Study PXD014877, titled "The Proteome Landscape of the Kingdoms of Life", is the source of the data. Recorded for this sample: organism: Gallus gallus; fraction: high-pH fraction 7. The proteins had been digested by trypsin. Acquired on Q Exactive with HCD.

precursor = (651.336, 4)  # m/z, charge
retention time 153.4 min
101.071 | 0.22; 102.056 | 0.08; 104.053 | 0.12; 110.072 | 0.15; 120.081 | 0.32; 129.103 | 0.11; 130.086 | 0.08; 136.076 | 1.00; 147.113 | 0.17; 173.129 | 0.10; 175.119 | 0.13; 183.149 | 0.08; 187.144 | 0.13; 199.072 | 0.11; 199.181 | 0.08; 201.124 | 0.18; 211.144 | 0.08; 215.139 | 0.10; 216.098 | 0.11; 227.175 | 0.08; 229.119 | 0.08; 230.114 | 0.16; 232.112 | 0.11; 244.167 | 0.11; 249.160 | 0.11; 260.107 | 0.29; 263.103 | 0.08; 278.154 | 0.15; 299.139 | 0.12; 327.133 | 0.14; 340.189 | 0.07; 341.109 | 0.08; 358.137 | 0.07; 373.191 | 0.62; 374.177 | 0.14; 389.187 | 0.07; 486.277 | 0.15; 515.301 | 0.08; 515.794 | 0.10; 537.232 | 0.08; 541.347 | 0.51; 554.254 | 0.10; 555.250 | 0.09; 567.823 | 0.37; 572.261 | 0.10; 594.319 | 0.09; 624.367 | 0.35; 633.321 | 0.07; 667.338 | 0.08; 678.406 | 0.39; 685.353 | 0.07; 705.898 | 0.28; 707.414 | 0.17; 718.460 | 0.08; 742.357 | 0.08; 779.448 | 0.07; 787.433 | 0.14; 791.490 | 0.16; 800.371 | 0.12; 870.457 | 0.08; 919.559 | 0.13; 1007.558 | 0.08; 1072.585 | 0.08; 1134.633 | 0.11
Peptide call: QDNLTIDTQYYLSQQIHPVVAR (99%)
Explained intensity: 58% | Cleavages seen: 13 of 21 | Measured neutral mass: 2601.315 Da
Interpreted peaks: y1 +R (175.12); y5 (541.35); y6 +H (678.41); y7 +I (791.49); y8 +Q (919.56); y10 +SQ (1134.63); y10^2 (567.82); y11^2 +L (624.37); y12^2 +Y (705.90); y13^2 +Y (787.43); b3 +QDN (358.14); b5 +LT (572.26); b6 +I (685.35); b7 +D (800.37); y9-NH3^2 (515.79); b3-NH3 (341.11); b5-H2O (554.25); b5-NH3 (555.25); b6-H2O (667.34); a1 (101.07); a2 (216.10); LS-CO internal (173.13); LT-CO internal (187.14); LS internal (201.12); LT internal (215.14); ID internal (229.12); TQ internal (230.11); YY-CO internal (299.14); YY internal (327.13); imm(H) (110.07); imm(Y) (136.08)